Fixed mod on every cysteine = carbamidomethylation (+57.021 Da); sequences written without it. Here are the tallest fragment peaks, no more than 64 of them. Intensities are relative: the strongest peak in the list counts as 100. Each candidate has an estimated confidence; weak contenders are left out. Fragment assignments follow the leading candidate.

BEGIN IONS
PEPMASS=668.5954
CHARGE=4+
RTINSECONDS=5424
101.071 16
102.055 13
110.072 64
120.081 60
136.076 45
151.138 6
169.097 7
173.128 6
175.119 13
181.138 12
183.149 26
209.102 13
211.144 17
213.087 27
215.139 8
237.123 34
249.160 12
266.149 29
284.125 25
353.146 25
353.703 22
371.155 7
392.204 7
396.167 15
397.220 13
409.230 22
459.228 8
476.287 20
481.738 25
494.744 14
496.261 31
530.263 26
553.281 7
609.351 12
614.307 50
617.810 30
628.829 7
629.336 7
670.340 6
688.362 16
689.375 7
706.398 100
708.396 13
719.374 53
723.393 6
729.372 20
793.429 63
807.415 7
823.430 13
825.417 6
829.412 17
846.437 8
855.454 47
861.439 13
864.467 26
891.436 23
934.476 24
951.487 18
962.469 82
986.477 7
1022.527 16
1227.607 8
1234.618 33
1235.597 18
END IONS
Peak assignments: [(102.055, "Imm-E"), (110.072, "Imm-H"), (120.081, "Imm-F"), (169.097, "AP internal"), (175.119, "y1+"), (183.149, "PL-CO internal"), (211.144, "PL internal"), (213.087, "PD internal"), (266.149, "APP internal"), (284.125, "PDA internal"), (353.703, "y6++"), (371.155, "PDAS internal"), (392.204, "y3-NH3+"), (397.220, "y7++"), (409.230, "y3+"), (476.287, "PPAPL internal"), (481.738, "b8++"), (496.261, "y4+"), (530.263, "b9++"), (609.351, "y5+"), (614.307, "b11++"), (617.810, "y12++"), (689.375, "y6-NH3+"), (706.398, "y6+"), (719.374, "b13++"), (793.429, "y7+"), (825.417, "b15++"), (846.437, "y17-H2O++"), (855.454, "y17++"), (864.467, "y8+"), (891.436, "b7+"), (934.476, "y9-NH3+"), (951.487, "y9+"), (962.469, "b8+"), (1022.527, "y10+"), (1227.607, "b11+"), (1234.618, "y12+")]
Match: KRDFTNEAPPAPLPDASASPLSPHR (prob. 99%)
Modified residues: none | Monoisotopic mass: 2670.3514 Da | Precursor mass error: +0.4 ppm | Matched intensity: 74% | Bond coverage: 14 of 24 | Protein match: Myosin phosphatase Rho-interacting protein (MPRIP, Q6WCQ1) | Organism: Homo sapiens | Precursor neutral mass: 2670.352 Da | Order taken from the database: K1-E7, P10-A11, P12-L13, P14-D15, P23-H24

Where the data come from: The sample comes from Homo sapiens. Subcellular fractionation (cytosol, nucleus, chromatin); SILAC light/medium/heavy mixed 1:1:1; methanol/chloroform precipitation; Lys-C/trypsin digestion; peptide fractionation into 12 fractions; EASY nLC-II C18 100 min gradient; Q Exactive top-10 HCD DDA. Enzymatic digestion was performed using trypsin. For these spectra the fragmentation method was HCD.